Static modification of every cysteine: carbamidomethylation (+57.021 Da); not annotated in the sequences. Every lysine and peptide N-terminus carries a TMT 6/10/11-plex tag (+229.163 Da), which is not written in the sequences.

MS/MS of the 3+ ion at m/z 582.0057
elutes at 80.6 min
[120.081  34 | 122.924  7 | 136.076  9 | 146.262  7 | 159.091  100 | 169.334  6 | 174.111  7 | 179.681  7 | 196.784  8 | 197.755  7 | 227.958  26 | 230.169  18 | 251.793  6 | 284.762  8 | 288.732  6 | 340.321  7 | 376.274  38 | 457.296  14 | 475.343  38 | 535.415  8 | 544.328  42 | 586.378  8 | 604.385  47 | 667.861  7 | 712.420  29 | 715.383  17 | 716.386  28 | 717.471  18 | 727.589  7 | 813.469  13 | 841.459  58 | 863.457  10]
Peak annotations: y1 376.274; y2 475.343; y3 604.385; y4 717.471; b2 457.296; b3 544.328; b5 712.420; b6 841.459; y3-H2O 586.378; a6 813.469; Imm-W 159.091; tag ion 230.169
Proposed sequence: NLSPAEWIEVK
How sure: confident, 99%
Formula: C75[13C]8H132N16[15N]2O22
Monoisotopic mass: 1742.9973 Da
Precursor error: -1.1 ppm
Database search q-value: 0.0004
From protein: Nuclear pore complex protein Nup160 homolog (Nup160, Q9VKJ3)
Species: Drosophila melanogaster

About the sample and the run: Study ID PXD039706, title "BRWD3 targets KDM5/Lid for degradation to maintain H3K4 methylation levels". The sample material stems from Drosophila melanogaster. Sample details: material: embryos; time: 18-24 h after egg laying; extract: anti-HA immunoprecipitation; mixed conditions: BRWD3-HA IP and Oregon-R control IP, 3 replicates each. Peptides were produced with trypsin as the protease. Mass spectrometer: Orbitrap Fusion. Fragmentation method: HCD.